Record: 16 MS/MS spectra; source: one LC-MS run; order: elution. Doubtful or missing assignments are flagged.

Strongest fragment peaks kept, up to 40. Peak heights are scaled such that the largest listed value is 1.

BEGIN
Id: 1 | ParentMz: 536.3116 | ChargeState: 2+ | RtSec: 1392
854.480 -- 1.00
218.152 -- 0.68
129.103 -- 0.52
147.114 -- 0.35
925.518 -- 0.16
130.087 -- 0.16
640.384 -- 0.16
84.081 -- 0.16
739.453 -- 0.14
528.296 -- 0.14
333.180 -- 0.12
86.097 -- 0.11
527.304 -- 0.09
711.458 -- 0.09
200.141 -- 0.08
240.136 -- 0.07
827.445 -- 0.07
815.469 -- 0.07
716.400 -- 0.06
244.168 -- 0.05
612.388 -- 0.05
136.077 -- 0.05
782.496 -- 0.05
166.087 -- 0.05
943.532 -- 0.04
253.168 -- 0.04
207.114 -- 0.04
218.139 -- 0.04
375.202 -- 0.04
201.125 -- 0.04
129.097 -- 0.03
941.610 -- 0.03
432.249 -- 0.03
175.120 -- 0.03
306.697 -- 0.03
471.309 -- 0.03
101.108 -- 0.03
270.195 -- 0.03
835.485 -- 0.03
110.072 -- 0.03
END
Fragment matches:
- 147.114: y1 +K
- 218.152: y2 +A
- 333.180: y3 +D
- 432.249: y4 +V
- 270.195: b2 +LR
- 527.304: b4 +EQ
- 640.384: b5 +L
- 739.453: b6 +V
- 854.480: b7 +D
- 925.518: b8 +A
- 129.103: y1-H2O
- 130.087: y1-NH3
- 200.141: y2-H2O
- 201.125: y2-NH3
- 253.168: b2-NH3
- 612.388: a5
- 711.458: a6
- 84.081: immonium K-NH3
- 86.097: immonium L/I
- 101.108: immonium K
Hits:
  LREQLVDAK (confidence 0.99)
Calculated monoisotopic mass: 1070.6084 Da; Cleavages seen: 6 of 8; Neutral mass: 1070.609 Da

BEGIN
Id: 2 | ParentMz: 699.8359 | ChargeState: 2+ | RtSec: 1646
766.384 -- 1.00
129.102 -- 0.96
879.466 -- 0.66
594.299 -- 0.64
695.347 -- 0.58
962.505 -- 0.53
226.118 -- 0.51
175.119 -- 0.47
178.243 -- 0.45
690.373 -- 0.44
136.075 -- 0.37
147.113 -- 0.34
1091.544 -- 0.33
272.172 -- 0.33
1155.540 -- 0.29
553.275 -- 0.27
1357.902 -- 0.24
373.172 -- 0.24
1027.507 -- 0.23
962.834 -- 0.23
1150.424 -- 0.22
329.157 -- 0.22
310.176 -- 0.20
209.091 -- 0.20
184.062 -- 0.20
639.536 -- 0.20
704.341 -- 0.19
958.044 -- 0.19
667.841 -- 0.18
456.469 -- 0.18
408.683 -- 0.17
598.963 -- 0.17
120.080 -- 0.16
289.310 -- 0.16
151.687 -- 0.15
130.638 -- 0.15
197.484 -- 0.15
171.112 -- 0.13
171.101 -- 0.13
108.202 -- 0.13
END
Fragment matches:
- 175.119: y1 +R
- 594.299: y5
- 695.347: y6 +T
- 766.384: y7 +A
- 879.466: y8 +L
- 1155.540: y10 +EM(ox)
- 373.172: b3 +DKE
- 962.505: y9-CH4SO
- 1091.544: y10-CH4SO
- 226.118: b2-H2O
- 667.841: parent-CH4SO 2+
- 120.080: immonium F
Hits:
  DKEM(ox)LATAFSNR (confidence 0.98)
Calculated monoisotopic mass: 1397.6609 Da; Cleavages seen: 7 of 11; Neutral mass: 1397.657 Da

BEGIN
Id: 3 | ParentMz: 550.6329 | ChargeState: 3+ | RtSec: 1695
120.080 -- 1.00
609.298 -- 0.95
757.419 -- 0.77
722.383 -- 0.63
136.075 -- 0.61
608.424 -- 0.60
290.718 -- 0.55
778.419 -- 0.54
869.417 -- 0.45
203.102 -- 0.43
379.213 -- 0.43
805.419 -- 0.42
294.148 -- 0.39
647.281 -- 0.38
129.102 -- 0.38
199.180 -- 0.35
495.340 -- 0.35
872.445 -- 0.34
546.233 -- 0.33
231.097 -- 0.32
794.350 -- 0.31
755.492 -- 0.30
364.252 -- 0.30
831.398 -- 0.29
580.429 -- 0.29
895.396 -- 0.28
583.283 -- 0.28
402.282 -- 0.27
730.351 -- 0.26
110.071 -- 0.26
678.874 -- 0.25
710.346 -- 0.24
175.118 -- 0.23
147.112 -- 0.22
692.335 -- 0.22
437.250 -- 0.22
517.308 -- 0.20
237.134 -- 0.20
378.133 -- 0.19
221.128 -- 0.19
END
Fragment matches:
- 147.112: y1 +K
- 294.148: y2 +M(ox)
- 546.233: y4 +HD
- 647.281: y5 +T
- 794.350: y6 +F
- 895.396: y7 +T
- 495.340: b4
- 608.424: b5 +I
- 755.492: b6 +F
- 678.874: b11 2+
- 129.102: y1-H2O
- 583.283: y5-CH4SO
- 730.351: y6-CH4SO
- 831.398: y7-CH4SO
- 580.429: a5
- 110.071: immonium H
- 120.080: immonium F
Hits:
  KRPLIFTFTHDM(ox)K (confidence 0.99)
Calculated monoisotopic mass: 1648.8759 Da; Cleavages seen: 8 of 12; Neutral mass: 1648.877 Da
Likely co-fragmented peptide: HVLGSESYGGFDVRK/3 at m/z 550.95, with b2 237.134, y3 402.282, y4 517.308, b7 710.346, y7 778.419

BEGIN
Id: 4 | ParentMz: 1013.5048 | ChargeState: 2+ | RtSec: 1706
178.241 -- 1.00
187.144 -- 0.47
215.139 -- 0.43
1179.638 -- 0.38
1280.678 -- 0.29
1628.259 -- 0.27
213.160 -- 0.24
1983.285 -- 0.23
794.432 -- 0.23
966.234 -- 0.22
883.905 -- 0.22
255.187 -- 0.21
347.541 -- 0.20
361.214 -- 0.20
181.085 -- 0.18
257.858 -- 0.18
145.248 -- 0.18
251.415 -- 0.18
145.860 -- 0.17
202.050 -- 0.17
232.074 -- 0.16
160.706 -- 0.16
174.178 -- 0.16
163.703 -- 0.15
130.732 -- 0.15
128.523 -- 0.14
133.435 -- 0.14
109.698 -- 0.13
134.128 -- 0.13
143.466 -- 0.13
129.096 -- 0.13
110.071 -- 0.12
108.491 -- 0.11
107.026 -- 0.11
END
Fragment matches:
- 1179.638: y10
- 1280.678: y11 +T
- 215.139: b2 +TI
- 883.905: b16 2+
- 187.144: a2
- 110.071: immonium H
Hits:
  TIADSEETPEKAEIDHLK (confidence 0.60)
Neutral mass: 2024.995 Da

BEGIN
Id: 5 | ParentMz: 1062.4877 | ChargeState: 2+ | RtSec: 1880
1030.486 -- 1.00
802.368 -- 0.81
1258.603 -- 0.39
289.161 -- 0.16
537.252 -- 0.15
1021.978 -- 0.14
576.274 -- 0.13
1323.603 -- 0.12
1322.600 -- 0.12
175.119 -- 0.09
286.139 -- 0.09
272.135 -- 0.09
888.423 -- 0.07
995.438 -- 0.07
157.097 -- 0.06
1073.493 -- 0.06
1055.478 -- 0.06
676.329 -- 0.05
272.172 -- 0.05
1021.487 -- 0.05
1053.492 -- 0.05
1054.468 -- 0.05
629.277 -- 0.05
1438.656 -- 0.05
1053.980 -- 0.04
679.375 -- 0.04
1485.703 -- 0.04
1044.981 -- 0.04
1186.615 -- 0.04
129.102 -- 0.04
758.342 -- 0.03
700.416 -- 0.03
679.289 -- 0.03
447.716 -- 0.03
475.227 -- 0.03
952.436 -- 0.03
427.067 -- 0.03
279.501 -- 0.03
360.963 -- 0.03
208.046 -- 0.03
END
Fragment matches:
- 175.119: y1 +R
- 289.161: y2 +N
- 475.227: y4 +GE
- 576.274: y5 +T
- 802.368: y7 +PE
- 1073.493: y9 +RD
- 537.252: y9 2+
- 157.097: b2 +GV
- 286.139: b3 +E
- 1322.600: b12
- 272.135: y2-NH3
- 1055.478: y9-H2O
- 1258.603: b12-CH4SO
- 129.102: a2
- 1030.486: parent-CH4SO 2+
- 1053.980: parent-NH3 2+
- 1323.603: b12 isotope
Hits:
  GVEVGYM(ox)LADRDPETGENR (confidence 0.90)
Calculated monoisotopic mass: 2122.9589 Da; Cleavages seen: 8 of 18; Neutral mass: 2122.961 Da

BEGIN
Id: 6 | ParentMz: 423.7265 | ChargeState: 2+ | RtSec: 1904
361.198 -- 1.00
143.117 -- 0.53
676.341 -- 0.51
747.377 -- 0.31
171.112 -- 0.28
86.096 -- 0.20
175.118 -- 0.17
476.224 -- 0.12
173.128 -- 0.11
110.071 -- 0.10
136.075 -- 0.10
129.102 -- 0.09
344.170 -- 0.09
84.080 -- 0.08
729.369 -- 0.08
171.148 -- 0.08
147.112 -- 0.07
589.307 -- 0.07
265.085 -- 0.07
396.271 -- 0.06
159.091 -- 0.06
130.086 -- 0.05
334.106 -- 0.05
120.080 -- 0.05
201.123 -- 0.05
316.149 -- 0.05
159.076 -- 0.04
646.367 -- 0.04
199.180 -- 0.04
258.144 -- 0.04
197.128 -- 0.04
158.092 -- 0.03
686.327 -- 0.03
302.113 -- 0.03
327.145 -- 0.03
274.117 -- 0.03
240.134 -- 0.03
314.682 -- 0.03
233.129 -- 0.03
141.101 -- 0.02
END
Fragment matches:
- 175.118: y1 +R
- 361.198: y2 +W
- 476.224: y3 +D
- 589.307: y4 +L
- 676.341: y5 +S
- 747.377: y6 +A
- 171.112: b2 +VA
- 258.144: b3 +S
- 158.092: y1-NH3
- 344.170: y2-NH3
- 729.369: y6-H2O
- 240.134: b3-H2O
- 143.117: a2
- 159.076: internal AS
- 173.128: internal SL-CO
- 201.123: internal SL
- 274.117: internal DW-CO
- 302.113: internal DW
- 316.149: internal SLD
- 86.096: immonium L/I
- 159.091: immonium W
Hits:
  VASLDWR (confidence 0.99)
Calculated monoisotopic mass: 845.4396 Da; Cleavages seen: 6 of 6; Neutral mass: 845.438 Da

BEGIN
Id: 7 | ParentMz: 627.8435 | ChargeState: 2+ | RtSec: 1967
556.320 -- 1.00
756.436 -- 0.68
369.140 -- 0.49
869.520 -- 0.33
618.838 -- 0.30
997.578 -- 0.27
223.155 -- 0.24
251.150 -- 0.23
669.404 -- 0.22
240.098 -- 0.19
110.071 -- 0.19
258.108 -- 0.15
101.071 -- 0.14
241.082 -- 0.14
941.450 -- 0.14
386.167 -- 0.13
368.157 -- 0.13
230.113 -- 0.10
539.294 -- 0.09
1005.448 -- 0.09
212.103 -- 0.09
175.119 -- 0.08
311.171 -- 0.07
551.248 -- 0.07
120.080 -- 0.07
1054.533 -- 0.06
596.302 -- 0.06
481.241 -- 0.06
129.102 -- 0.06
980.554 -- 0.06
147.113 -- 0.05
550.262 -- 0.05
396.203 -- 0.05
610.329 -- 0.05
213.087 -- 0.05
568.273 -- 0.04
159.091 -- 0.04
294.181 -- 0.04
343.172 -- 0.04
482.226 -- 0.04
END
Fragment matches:
- 175.119: y1 +R
- 556.320: y5
- 669.404: y6 +I
- 756.436: y7 +S
- 869.520: y8 +L
- 997.578: y9 +Q
- 258.108: b2 +QE
- 386.167: b3 +Q
- 343.172: y3-NH3
- 539.294: y5-NH3
- 980.554: y9-NH3
- 240.098: b2-H2O
- 241.082: b2-NH3
- 368.157: b3-H2O
- 369.140: b3-NH3
- 481.241: b4-H2O
- 482.226: b4-NH3
- 568.273: b5-H2O
- 101.071: a1
- 230.113: a2
- 618.838: parent-H2O 2+
- 311.171: internal PVN
Hits:
  QEQLSIPVNAR (confidence 0.70)
  QEQISIPVNAR (confidence 0.30)
The sequence fits with Ile and with Leu.
Neutral mass: 1253.672 Da

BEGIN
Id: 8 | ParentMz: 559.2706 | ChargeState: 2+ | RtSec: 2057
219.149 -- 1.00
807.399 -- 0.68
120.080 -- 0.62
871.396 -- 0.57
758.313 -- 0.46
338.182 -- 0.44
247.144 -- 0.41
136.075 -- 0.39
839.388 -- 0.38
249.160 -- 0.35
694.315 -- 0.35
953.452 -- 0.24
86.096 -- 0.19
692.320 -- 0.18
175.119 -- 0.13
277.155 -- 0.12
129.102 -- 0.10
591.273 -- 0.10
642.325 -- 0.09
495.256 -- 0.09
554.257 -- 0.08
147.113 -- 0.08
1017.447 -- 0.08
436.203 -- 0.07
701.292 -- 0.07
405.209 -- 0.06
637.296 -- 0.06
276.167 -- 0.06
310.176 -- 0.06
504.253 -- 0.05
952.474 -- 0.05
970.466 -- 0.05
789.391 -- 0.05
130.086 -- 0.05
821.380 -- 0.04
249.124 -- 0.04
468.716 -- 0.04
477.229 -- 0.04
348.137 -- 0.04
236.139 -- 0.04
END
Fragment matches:
- 175.119: y1 +R
- 338.182: y2 +Y
- 554.257: y4 +TD
- 701.292: y5 +M(ox)
- 758.313: y6 +G
- 871.396: y7 +L
- 436.203: y7 2+
- 970.466: y8 +V
- 247.144: b2 +FV
- 637.296: y5-CH4SO
- 694.315: y6-CH4SO
- 807.399: y7-CH4SO
- 219.149: a2
- 86.096: immonium L/I
- 120.080: immonium F
- 136.075: immonium Y
Hits:
  FVLGM(ox)TDYR (confidence 0.99)
Calculated monoisotopic mass: 1116.5274 Da; Cleavages seen: 7 of 8; Neutral mass: 1116.527 Da
Likely co-fragmented peptide: YLFTADETR/2 at m/z 558.27, with y2 276.167, b2 277.155, y3 405.209, y5 591.273, y6 692.320, y7 839.388, y8 952.474

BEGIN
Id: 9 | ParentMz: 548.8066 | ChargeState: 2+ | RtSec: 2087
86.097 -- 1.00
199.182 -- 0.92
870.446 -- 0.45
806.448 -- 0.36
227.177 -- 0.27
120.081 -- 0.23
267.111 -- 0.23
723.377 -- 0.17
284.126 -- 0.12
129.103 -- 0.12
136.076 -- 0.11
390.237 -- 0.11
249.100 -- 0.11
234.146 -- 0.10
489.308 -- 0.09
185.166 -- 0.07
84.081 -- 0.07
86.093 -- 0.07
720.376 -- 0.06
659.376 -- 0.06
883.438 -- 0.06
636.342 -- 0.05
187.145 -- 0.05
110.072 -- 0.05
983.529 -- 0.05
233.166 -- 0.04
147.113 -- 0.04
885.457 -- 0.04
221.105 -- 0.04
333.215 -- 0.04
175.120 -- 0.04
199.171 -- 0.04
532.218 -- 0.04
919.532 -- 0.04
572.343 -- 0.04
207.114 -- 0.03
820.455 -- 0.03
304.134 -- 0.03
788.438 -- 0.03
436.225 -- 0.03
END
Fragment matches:
- 147.113: y1 +K
- 234.146: y2 +S
- 333.215: y3 +V
- 390.237: y4 +G
- 489.308: y5 +V
- 636.342: y6 +M(ox)
- 723.377: y7 +S
- 870.446: y8 +F
- 983.529: y9 +I
- 227.177: b2 +II
- 129.103: y1-H2O
- 572.343: y6-CH4SO
- 659.376: y7-CH4SO
- 806.448: y8-CH4SO
- 919.532: y9-CH4SO
- 199.182: a2
- 304.134: internal M(ox)VG
- 84.081: immonium K-NH3
- 86.097: immonium L/I
- 120.081: immonium F
Hits:
  IIFSM(ox)VGVSK (confidence 0.99)
Calculated monoisotopic mass: 1095.5998 Da; Cleavages seen: 9 of 9; Neutral mass: 1095.599 Da

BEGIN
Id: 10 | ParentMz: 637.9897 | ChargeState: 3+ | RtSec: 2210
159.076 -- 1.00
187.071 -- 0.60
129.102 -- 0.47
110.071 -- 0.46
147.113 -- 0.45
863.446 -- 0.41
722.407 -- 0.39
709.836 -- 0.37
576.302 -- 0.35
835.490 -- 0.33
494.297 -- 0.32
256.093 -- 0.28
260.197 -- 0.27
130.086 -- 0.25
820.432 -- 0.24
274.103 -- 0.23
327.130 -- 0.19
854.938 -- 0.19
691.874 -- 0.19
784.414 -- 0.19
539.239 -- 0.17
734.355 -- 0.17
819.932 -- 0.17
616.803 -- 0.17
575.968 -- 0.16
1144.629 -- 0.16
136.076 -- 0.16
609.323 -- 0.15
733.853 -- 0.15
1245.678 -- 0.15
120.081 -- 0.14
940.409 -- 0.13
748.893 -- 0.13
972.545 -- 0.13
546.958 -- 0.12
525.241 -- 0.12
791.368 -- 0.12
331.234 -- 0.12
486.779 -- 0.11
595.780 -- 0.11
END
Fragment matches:
- 147.113: y1 +K
- 260.197: y2 +L
- 331.234: y3 +A
- 494.297: y4 +Y
- 609.323: y5 +D
- 722.407: y6 +L
- 835.490: y7 +L
- 972.545: y8 +H
- 486.779: y8 2+
- 1144.629: y10 +AT
- 1245.678: y11 +T
- 691.874: y12 2+ +H
- 748.893: y13 2+ +N
- 784.414: y14 2+ +A
- 819.932: y15 2+ +A
- 546.958: y15 3+
- 863.446: y16 2+ +S
- 575.968: y16 3+
- 187.071: b2 +DA
- 274.103: b3 +S
- 940.409: b10
- 539.239: b11 2+ +H
- 595.780: b12 2+ +L
- 709.836: b14 2+ +LD
- 791.368: b15 2+ +Y
- 129.102: y1-H2O
- 130.086: y1-NH3
- 854.938: y16-NH3 2+
- 256.093: b3-H2O
- 327.130: b4-H2O
- 159.076: a2
- 110.071: immonium H
- 136.076: immonium Y
- 820.432: y15 2+ isotope
Hits:
  DASAANHTATHLLDYALK (confidence 0.99)
Calculated monoisotopic mass: 1910.9486 Da; Cleavages seen: 15 of 17; Neutral mass: 1910.947 Da

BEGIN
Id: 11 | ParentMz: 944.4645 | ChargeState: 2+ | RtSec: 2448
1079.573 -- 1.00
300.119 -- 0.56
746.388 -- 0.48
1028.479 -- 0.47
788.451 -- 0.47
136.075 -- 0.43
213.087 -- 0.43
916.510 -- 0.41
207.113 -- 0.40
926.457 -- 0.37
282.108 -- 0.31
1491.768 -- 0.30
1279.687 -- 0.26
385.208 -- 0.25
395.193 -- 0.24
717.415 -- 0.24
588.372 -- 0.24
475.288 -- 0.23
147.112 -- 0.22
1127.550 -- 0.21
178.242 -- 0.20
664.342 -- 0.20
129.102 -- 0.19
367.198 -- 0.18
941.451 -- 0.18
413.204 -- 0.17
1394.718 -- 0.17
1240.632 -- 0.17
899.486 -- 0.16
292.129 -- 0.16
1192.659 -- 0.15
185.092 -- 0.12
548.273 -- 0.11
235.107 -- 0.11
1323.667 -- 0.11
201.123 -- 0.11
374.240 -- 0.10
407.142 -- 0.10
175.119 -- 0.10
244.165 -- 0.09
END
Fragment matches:
- 175.119: y1 +R
- 664.342: y6
- 941.451: y9 +GGY
- 1028.479: y10 +S
- 1127.550: y11 +V
- 1240.632: y12 +L
- 1323.667: y13-CH4SO
- 136.075: immonium Y
Hits:
  AAVC(cam)VM(ox)LVSGGYPGAYTR (confidence 0.90)
Calculated monoisotopic mass: 1886.9019 Da; Cleavages seen: 6 of 17; Neutral mass: 1886.914 Da

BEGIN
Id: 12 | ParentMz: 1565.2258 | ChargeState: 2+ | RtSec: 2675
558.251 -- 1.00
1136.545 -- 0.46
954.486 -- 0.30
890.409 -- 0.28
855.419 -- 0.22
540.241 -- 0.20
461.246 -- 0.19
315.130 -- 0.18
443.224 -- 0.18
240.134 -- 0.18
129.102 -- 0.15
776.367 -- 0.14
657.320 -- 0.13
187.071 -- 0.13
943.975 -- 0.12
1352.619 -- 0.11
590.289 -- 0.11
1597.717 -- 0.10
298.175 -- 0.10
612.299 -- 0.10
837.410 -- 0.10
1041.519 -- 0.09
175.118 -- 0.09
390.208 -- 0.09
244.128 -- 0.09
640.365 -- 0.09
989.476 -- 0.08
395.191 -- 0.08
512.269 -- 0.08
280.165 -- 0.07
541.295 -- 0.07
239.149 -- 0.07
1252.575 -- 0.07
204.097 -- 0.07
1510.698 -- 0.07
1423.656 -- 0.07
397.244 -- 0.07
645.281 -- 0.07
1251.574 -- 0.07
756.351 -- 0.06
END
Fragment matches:
- 175.118: y1 +R
- 390.208: y3 +TN
- 461.246: y4 +A
- 590.289: y5 +E
- 776.367: y6 +W
- 890.409: y7 +N
- 989.476: y8 +V
- 1136.545: y9 +F
- 1251.574: y10 +D
- 1352.619: y11 +T
- 1423.656: y12 +A
- 1510.698: y13 +S
- 1597.717: y14 +S
- 187.071: b2 +DA
- 315.130: b3 +Q
- 443.224: b4 +K
- 558.251: b5 +D
- 756.351: b7 +PT
- 855.419: b8 +V
- 954.486: b9 +V
- 1041.519: b10 +S
- 540.241: b5-H2O
- 837.410: b8-H2O
- 244.128: internal KD
- 280.165: internal PTV-H2O
- 298.175: internal PTV
- 397.244: internal PTVV
- 1252.575: y10 isotope
Hits:
  DAQKDPTVVSPGSSYSSATDFVNWEATNR (confidence 0.99)
Calculated monoisotopic mass: 3128.4323 Da; Cleavages seen: 21 of 28; Neutral mass: 3128.437 Da

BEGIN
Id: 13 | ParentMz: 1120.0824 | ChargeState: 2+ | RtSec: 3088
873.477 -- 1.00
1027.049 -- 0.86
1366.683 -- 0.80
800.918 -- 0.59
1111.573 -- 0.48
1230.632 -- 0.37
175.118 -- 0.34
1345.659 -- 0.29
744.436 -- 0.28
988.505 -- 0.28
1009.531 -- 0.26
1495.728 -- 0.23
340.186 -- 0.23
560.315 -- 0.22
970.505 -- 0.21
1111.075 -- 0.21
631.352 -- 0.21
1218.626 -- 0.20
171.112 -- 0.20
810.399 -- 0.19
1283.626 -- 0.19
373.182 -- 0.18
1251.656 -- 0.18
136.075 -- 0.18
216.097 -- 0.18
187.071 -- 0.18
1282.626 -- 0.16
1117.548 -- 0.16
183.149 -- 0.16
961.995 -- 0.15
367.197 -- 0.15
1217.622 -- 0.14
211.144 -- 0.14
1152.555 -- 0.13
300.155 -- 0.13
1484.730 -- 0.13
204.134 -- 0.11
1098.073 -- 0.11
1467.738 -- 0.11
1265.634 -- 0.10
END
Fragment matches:
- 175.118: y1 +R
- 560.315: y5
- 631.352: y6 +A
- 744.436: y7 +I
- 873.477: y8 +E
- 988.505: y9 +D
- 1117.548: y10 +E
- 1230.632: y11 +L
- 1345.659: y12 +D
- 800.918: y14 2+ +VR
- 970.505: y17 2+ +PLE
- 1027.049: y18 2+ +L
- 187.071: b2 +GE
- 300.155: b3 +L
- 1009.531: b9
- 1251.656: b11 +LE
- 1366.683: b12 +D
- 1495.728: b13 +E
- 373.182: y3-NH3
- 1484.730: y13-NH3
- 961.995: y17-NH3 2+
- 1467.738: a13
- 1111.075: parent-H2O 2+
- 1111.573: parent-NH3 2+
- 183.149: internal LP-CO
- 211.144: internal LP
- 216.097: internal NT
- 340.186: internal ELP
Hits:
  GELPLEVRDLEDEIAGLNTR (confidence 0.99)
Calculated monoisotopic mass: 2238.1492 Da; Cleavages seen: 12 of 19; Neutral mass: 2238.150 Da
Likely co-fragmented peptide: AVLPAGTYSLIDNIGESGIYGK/2 at m/z 1119.58, with b2 171.112, y2 204.134, y3 367.197, y8 810.399, y11 1152.555, y12 1265.634

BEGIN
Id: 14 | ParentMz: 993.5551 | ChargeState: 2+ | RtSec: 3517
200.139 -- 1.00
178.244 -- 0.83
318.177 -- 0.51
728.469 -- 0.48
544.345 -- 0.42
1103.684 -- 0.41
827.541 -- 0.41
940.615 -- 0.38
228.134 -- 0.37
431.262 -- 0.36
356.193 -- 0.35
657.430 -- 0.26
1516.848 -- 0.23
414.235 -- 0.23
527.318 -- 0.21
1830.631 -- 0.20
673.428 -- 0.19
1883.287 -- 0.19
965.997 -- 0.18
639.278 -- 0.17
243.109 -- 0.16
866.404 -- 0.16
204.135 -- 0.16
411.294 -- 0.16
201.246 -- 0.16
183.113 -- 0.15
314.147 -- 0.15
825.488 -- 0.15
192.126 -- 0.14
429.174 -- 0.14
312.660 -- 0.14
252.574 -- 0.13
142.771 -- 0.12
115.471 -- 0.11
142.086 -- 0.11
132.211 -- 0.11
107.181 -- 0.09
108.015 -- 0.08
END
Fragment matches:
- 204.135: y2 +GK
- 318.177: y3 +N
- 431.262: y4 +I
- 544.345: y5 +L
- 657.430: y6 +L
- 728.469: y7 +A
- 827.541: y8 +V
- 940.615: y9 +L
- 1103.684: y10 +Y
- 228.134: b2 +NI
- 356.193: b3 +Q
- 414.235: y4-NH3
- 527.318: y5-NH3
- 639.278: b6-NH3
- 866.404: b8-NH3
- 200.139: a2
- 243.109: internal QN
- 314.147: internal QNA
- 411.294: internal ALLI
- 429.174: internal QNAD
Hits:
  NIQNADNLYLVALLINGK (confidence 0.99)
Calculated monoisotopic mass: 1985.0946 Da; Cleavages seen: 11 of 17; Neutral mass: 1985.096 Da

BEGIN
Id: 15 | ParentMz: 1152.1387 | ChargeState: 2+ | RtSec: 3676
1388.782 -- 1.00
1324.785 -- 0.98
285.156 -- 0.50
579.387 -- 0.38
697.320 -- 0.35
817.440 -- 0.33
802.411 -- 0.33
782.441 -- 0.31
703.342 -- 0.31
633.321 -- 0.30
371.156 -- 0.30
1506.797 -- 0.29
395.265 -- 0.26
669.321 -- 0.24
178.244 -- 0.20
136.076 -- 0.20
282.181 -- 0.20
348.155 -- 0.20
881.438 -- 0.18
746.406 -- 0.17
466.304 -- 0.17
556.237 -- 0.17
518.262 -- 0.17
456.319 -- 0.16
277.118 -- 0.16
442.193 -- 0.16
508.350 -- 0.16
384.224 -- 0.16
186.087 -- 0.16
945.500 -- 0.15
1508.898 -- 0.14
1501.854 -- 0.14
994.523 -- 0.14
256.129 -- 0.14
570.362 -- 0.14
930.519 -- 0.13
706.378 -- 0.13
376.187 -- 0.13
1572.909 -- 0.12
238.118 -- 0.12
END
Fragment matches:
- 697.320: y7
- 881.438: y9 +AI
- 994.523: y10 +I
- 1388.782: y14
- 1501.854: y15 +I
- 1572.909: y16 +A
- 285.156: b3 +VGQ
- 384.224: b4 +V
- 802.411: b8
- 633.321: y7-CH4SO
- 746.406: y8-CH4SO
- 817.440: y9-CH4SO
- 1324.785: y14-CH4SO
- 1508.898: y16-CH4SO
- 282.181: internal AIP
- 348.155: internal FEA
- 376.187: internal VFE
- 395.265: internal AIPI
- 508.350: internal PIAII
- 579.387: internal PIAIIA
Hits:
  VGQVFEAAIPIAIIAIGM(ox)SSATK (confidence 0.90)
Calculated monoisotopic mass: 2302.2607 Da; Cleavages seen: 8 of 22; Neutral mass: 2302.263 Da

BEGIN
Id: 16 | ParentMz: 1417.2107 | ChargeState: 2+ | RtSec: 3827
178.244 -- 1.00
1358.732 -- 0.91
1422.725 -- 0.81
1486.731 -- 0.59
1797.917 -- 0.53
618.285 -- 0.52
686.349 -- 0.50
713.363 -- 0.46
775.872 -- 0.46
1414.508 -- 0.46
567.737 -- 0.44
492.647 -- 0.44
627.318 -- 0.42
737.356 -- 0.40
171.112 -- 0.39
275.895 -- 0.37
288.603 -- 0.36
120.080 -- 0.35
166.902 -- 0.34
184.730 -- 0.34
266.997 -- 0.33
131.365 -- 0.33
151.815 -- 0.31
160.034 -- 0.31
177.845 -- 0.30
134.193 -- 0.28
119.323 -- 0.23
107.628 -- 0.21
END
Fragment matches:
- 627.318: y5
- 1486.731: y13
- 171.112: b2 +AV
- 618.285: b7
- 1422.725: y13-CH4SO
- 1797.917: y16-CH4SO
- 713.363: b8-H2O
- 120.080: immonium F
Hits:
  AVFDGAGIAGLFIDPTSSNM(ox)ILGM(ox)IYK (confidence 0.60)
Neutral mass: 2832.407 Da

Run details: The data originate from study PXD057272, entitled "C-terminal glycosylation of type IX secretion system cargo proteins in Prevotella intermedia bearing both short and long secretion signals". Sample source (organism): Prevotella intermedia ATCC 25611 = DSM 20706. Peptides were generated by digestion with trypsin. The mass spectrometer used for acquisition was Orbitrap Fusion Lumos.